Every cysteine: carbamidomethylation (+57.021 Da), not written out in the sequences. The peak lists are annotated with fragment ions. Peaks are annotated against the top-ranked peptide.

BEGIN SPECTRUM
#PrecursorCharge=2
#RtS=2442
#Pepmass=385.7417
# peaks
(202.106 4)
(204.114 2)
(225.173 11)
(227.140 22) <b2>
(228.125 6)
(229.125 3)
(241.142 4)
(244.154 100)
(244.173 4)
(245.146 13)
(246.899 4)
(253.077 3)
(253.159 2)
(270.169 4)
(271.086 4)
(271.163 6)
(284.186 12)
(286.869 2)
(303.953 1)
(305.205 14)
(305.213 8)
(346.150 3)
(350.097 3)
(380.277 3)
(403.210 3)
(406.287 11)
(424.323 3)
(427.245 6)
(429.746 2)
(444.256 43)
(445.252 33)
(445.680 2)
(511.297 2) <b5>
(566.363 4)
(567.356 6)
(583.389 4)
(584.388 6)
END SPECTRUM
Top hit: (+42.01)-LAGQVLK, 0.85
Elemental formula: C35H63N9O10; Mass error: -1.2 ppm; Taxon: Bos taurus; Stretches of unproven order: L1-A2, G3-V5, L6-K7

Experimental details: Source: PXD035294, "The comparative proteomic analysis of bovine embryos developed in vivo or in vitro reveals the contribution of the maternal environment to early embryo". The biological material was derived from Bos taurus. The study compares the proteome of bovine embryos developed in vivo (recovered from superovulated, inseminated donors) with embryos produced in vitro, to assess the maternal contribution to early development. Pools of 4 grade-1 embryos at five stages (4-6 cell, 8-12 cell, morula, compact morula, blastocyst) were analysed by label-free quantitative nanoLC-MS/MS, with 3-4 pools per origin and stage. Digestion protease: trypsin. Instrument = timsTOF.